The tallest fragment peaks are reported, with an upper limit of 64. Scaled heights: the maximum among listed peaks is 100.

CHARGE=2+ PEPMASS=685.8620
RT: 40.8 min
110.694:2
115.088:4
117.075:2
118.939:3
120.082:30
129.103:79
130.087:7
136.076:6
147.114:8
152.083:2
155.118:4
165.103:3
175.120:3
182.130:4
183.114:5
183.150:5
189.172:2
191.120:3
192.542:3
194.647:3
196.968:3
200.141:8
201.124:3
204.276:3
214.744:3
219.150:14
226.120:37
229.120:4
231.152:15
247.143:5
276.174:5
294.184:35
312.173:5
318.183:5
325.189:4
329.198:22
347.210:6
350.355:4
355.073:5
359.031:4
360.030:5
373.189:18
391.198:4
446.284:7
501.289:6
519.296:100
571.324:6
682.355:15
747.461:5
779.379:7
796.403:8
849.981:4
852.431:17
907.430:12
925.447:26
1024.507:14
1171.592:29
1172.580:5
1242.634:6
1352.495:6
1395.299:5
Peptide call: KAFVENYPQFK (confidence 99%)
Monoisotopic mass: 1369.7030 Da
Matched intensity: 79%
Bond coverage: 9 of 10
Order taken from the database: P8-Q9
Fragment matches: 120.082 is imm F; 129.103 is y1-H2O; 130.087 is y1-NH3; 136.076 is imm Y; 147.114 is y1; 182.130 is b2-H2O; 183.114 is b2-NH3; 200.141 is b2; 201.124 is internal VE-CO; 226.120 is internal PQ; 229.120 is internal VE; 276.174 is y2-H2O; 294.184 is y2; 318.183 is internal AFV; 329.198 is b3-H2O; 347.210 is b3; 373.189 is internal PQF; 446.284 is b4; 501.289 is y4-H2O; 519.296 is y4; 682.355 is y5; 779.379 is y6-NH3; 796.403 is y6; 852.431 is b7; 907.430 is y7-H2O; 925.447 is y7; 1024.507 is y8; 1171.592 is y9; 1242.634 is y10

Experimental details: Sample from Homo sapiens. Acquired with HCD fragmentation.